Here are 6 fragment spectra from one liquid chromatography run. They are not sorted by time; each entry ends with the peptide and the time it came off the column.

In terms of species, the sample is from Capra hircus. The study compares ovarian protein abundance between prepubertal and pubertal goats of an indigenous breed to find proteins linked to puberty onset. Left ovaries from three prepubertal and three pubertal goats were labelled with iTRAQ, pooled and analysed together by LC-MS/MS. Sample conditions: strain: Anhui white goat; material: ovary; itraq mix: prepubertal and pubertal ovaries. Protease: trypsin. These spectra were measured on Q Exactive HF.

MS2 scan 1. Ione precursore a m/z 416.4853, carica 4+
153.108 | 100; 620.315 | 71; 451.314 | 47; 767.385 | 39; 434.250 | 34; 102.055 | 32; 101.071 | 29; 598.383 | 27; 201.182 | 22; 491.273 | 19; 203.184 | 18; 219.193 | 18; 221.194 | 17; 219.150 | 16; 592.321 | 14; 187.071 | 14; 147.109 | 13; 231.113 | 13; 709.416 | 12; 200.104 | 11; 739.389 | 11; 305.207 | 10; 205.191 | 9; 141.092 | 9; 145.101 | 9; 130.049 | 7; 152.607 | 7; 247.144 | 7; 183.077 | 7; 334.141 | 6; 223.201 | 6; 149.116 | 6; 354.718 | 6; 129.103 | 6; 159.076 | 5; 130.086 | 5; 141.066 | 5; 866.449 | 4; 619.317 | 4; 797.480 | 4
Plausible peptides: {"[iTRAQ8plex]-EGEFVAQFK[iTRAQ8plex]": "firm"}
Marked peaks:
- 451.314: y1 +K[iTRAQ8plex]
- 598.383: y2 +F
- 797.480: y4 +AQ
- 434.250: b1 +[iTRAQ8plex]-E
- 491.273: b2 +G
- 620.315: b3 +E
- 767.385: b4 +F
- 866.449: b5 +V
- 709.416: y3-NH3
- 592.321: a3
- 739.389: a4
- 101.071: immonium Q
- 102.055: immonium E
Retention time: 41.7 min

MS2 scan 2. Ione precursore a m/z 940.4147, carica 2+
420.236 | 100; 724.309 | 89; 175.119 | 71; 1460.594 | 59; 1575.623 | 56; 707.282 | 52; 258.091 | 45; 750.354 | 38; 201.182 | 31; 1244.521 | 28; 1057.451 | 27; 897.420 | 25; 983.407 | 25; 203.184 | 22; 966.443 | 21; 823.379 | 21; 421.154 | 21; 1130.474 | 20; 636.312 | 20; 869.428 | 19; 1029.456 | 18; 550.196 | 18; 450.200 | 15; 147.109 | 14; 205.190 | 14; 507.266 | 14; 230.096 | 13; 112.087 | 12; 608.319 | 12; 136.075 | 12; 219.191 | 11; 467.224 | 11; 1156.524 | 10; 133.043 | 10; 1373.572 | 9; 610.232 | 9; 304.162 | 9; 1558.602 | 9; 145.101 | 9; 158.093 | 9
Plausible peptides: {"[iTRAQ8plex]-DSENFC[Carbamidomethyl]VPC[Carbamidomethyl]YER": "firm"}
Marked peaks:
- 175.119: y1 +R
- 304.162: y2 +E
- 467.224: y3 +Y
- 724.309: y5 +PC[Carbamidomethyl]
- 823.379: y6 +V
- 983.407: y7 +C[Carbamidomethyl]
- 1130.474: y8 +F
- 1244.521: y9 +N
- 1373.572: y10 +E
- 1460.594: y11 +S
- 420.236: b1 +[iTRAQ8plex]-D
- 507.266: b2 +S
- 636.312: b3 +E
- 750.354: b4 +N
- 897.420: b5 +F
- 1057.451: b6 +C[Carbamidomethyl]
- 1156.524: b7 +V
- 158.093: y1-NH3
- 450.200: y3-NH3
- 610.232: y4-NH3
- 707.282: y5-NH3
- 608.319: a3
- 869.428: a5
- 1029.456: a6
- 230.096: int. PC[Carbamidomethyl]-CO
- 258.091: int. PC[Carbamidomethyl]
- 421.154: int. PC[Carbamidomethyl]Y
- 550.196: int. PC[Carbamidomethyl]YE
- 112.087: immonium R-NH3
- 133.043: immonium C(cam)
- 136.075: immonium Y
Retention time: 36.5 min

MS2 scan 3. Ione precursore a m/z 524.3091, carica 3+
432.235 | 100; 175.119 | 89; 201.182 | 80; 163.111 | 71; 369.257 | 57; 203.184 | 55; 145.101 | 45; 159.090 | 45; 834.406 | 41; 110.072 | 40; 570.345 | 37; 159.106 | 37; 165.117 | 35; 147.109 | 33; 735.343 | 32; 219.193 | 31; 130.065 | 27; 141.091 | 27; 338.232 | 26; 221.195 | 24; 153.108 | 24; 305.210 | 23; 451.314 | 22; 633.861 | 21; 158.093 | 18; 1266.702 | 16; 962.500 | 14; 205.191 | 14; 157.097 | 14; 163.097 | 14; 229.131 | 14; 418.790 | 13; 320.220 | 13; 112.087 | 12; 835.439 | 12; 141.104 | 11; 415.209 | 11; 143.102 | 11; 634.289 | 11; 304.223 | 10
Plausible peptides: {"[iTRAQ8plex]-K[iTRAQ8plex]VTSDWAR": "firm"}
Marked peaks:
- 175.119: y1 +R
- 432.235: y3 +WA
- 634.289: y5 +SD
- 735.343: y6 +T
- 834.406: y7 +V
- 369.257: b1^2 +[iTRAQ8plex]-K[iTRAQ8plex]
- 418.790: b2^2 +V
- 570.345: b5^2 +TSD
- 158.093: y1-NH3
- 229.131: y2-NH3
- 415.209: y3-NH3
- 112.087: immonium R-NH3
- 159.090: immonium W
- 305.210: whole tag
Retention time: 28.6 min

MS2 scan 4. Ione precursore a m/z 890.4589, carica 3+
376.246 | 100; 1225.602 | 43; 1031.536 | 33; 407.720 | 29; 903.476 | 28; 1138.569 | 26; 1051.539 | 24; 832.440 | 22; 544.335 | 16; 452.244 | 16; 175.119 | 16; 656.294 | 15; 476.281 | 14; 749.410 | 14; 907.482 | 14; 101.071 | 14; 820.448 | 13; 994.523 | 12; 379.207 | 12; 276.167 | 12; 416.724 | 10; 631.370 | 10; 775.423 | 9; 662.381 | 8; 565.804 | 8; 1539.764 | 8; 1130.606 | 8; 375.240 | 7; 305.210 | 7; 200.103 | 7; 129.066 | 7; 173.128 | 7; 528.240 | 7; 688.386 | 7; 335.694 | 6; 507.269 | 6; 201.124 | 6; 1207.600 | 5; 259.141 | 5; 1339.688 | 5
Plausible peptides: {"[iTRAQ8plex]-APASGSGAQVGGSISSGSSASSVTVTR": "firm"}
Marked peaks:
- 175.119: y1 +R
- 276.167: y2 +T
- 375.240: y3 +V
- 476.281: y4 +T
- 662.381: y6 +SV
- 749.410: y7 +S
- 820.448: y8 +A
- 907.482: y9 +S
- 994.523: y10 +S
- 1051.539: y11 +G
- 1138.569: y12 +S
- 1225.602: y13 +S
- 1539.764: y17
- 376.246: b1 +[iTRAQ8plex]-A
- 544.335: b3 +PA
- 631.370: b4 +S
- 688.386: b5 +G
- 775.423: b6 +S
- 832.440: b7 +G
- 903.476: b8 +A
- 1031.536: b9 +Q
- 1130.606: b10 +V
- 259.141: y2-NH3
- 1207.600: y13-H2O
- 129.066: int. GA
- 173.128: int. SI-CO
- 200.103: int. AQ
- 201.124: int. SI
- 101.071: immonium Q
- 305.210: whole tag
Retention time: 32.0 min

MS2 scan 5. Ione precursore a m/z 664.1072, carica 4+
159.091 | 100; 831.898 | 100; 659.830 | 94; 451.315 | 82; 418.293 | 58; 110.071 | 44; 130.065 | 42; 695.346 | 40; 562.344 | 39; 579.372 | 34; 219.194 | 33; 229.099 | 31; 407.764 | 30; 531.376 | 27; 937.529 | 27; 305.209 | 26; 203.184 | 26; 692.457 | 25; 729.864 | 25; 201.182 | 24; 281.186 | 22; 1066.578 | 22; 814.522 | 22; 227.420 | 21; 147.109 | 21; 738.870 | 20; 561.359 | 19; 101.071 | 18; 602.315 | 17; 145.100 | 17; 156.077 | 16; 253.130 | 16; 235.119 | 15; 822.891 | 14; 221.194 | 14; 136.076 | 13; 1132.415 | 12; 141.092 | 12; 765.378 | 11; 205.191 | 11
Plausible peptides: {"[iTRAQ8plex]-LIFSGDEHDASADWLLQK[iTRAQ8plex]": "firm"}
Marked peaks:
- 451.315: y1 +K[iTRAQ8plex]
- 579.372: y2 +Q
- 692.457: y3 +L
- 418.293: b1 +[iTRAQ8plex]-L
- 531.376: b2 +I
- 937.529: b6
- 1066.578: b7 +E
- 602.315: b8^2 +H
- 659.830: b9^2 +D
- 695.346: b10^2 +A
- 738.870: b11^2 +S
- 831.898: b13^2 +AD
- 561.359: y2-H2O
- 562.344: y2-NH3
- 729.864: b11-H2O^2
- 765.378: b12-H2O^2
- 822.891: b13-H2O^2
- 101.071: immonium Q
- 110.071: immonium H
- 159.091: immonium W
- 305.209: whole tag
Retention time: 52.6 min

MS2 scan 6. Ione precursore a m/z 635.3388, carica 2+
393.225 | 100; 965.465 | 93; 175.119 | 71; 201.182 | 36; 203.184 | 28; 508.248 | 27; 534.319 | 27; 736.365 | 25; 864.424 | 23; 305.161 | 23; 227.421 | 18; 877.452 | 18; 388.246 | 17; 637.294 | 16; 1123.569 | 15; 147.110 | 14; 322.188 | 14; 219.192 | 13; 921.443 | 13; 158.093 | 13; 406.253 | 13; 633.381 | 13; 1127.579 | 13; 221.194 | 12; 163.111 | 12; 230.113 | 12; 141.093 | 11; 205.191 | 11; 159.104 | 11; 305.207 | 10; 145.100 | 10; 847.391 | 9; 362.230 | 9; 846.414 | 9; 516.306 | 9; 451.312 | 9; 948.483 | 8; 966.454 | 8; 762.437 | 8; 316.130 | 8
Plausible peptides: {"[iTRAQ8plex]-TQVEDAFR": "firm"}
Marked peaks:
- 175.119: y1 +R
- 322.188: y2 +F
- 393.225: y3 +A
- 508.248: y4 +D
- 637.294: y5 +E
- 736.365: y6 +V
- 864.424: y7 +Q
- 406.253: b1 +[iTRAQ8plex]-T
- 534.319: b2 +Q
- 633.381: b3 +V
- 762.437: b4 +E
- 877.452: b5 +D
- 948.483: b6 +A
- 158.093: y1-NH3
- 305.161: y2-NH3
- 846.414: y7-H2O
- 847.391: y7-NH3
- 516.306: b2-H2O
Retention time: 33.6 min